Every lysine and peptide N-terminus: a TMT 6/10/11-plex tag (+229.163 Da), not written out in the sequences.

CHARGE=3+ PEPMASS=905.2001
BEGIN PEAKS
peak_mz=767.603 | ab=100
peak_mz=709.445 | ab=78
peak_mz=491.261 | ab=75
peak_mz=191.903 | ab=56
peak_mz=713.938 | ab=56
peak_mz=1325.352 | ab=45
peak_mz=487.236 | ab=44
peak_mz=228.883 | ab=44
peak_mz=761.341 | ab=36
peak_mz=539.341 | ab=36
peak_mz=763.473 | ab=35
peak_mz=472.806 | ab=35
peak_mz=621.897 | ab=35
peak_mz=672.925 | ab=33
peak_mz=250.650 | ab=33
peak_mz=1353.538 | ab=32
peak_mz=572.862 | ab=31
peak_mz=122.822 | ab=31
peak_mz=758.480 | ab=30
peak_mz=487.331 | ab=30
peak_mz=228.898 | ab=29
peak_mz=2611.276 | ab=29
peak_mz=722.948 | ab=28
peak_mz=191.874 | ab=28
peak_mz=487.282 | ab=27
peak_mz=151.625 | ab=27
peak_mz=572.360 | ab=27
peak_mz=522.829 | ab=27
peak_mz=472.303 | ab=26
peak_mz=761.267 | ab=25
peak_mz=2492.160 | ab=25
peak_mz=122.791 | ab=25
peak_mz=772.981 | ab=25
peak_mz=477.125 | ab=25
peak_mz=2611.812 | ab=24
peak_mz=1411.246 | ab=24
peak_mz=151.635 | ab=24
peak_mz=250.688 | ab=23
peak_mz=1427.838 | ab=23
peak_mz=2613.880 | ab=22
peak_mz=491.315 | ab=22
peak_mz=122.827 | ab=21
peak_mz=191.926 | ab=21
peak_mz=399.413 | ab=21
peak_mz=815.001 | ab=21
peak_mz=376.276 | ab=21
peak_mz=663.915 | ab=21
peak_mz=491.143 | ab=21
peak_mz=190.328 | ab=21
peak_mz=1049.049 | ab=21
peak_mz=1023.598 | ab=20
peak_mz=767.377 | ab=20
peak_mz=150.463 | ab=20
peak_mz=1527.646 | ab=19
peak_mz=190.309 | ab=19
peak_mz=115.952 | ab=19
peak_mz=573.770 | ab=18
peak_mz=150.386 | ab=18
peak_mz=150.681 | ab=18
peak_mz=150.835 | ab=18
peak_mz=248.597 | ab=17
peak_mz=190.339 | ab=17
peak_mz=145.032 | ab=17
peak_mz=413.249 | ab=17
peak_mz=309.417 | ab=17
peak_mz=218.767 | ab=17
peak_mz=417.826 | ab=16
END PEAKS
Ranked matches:
1. LKQDTVVTTVM[+15.9949]SNLGLYK	0.99
Formula: C113[13C]12H212N25[15N]3O35S; Theoretical neutral mass: 2712.5704 Da; Matched intensity: 24%; Cleavages seen: 9 of 17; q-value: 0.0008; Source protein: Phosphoglucosamine mutase (glmM, A0AAX0K2R7)
Peak identities:
m/z 709.445: y4
m/z 713.938: b9-H2O++
m/z 539.341: y2
m/z 763.473: b10-H2O++
m/z 621.897: b7++
m/z 572.862: b6++ 13C
m/z 722.948: b9++
m/z 572.360: b6++
m/z 522.829: b5++
m/z 472.303: b4++
m/z 1427.838: b9-NH3
m/z 376.276: y1
m/z 663.915: b8-NH3++
m/z 1023.598: y7

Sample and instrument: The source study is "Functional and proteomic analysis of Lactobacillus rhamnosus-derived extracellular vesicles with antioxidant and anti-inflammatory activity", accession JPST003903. Sample from Lacticaseibacillus rhamnosus. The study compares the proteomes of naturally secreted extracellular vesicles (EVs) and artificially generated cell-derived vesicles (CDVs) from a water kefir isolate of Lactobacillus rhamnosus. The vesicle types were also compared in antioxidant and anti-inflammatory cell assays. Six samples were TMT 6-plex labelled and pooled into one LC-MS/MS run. Vesicles lysed in 8 M urea, reduced with DTT, alkylated with iodoacetamide, trypsin digested, C18 desalted, TMT 6-plex labelled and pooled; nano-LC on PepMap C18 50 cm, 180 min gradient, Orbitrap Exploris 480. The sample: strain: BS-Pro-8 (KCTC 15876BP); material: bacterial vesicles (extracellular vesicles and cell-derived vesicles, pooled); method: TMT 6-plex, nano-LC C18, Orbitrap Exploris 480; tmt channels: extracellular vesicles and cell-derived vesicles. Enzymatic digestion was performed using trypsin. Fragmentation was carried out by HCD.